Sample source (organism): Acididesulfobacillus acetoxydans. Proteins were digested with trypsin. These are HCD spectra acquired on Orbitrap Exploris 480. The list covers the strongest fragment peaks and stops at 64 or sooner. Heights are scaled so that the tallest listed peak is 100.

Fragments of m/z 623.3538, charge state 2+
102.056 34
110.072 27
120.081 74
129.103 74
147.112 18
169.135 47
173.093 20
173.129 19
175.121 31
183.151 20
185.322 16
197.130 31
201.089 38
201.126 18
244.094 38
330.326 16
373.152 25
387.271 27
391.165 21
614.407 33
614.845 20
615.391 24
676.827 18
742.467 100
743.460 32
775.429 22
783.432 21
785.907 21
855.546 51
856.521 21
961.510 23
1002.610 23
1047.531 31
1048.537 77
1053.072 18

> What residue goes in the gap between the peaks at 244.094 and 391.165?
The interval measures 147.071 and matches phenylalanine (F), residue mass 147.068.

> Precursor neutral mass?
The value is 1244.693 Da, the product of (m/z − 1.00728) and 2.

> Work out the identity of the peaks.
175.121 (y1 +R), 387.271 (y3 +VL), 614.407 (y5 +QV), 742.467 (y6 +Q), 855.546 (y7 +L), 1002.610 (y8 +F), 244.094 (b2 +EN), 391.165 (b3 +F), 373.152 (b3-H2O), 102.056 (a1), 614.845 (parent-NH3++), 120.081 (immonium F)

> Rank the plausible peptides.
#1 ENFLQQVVLR - almost certain

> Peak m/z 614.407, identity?
For m/z 614.407, the assignment is y5: the last 5 residues (QVVLR), charge 1+.

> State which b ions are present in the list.
b2 and b3.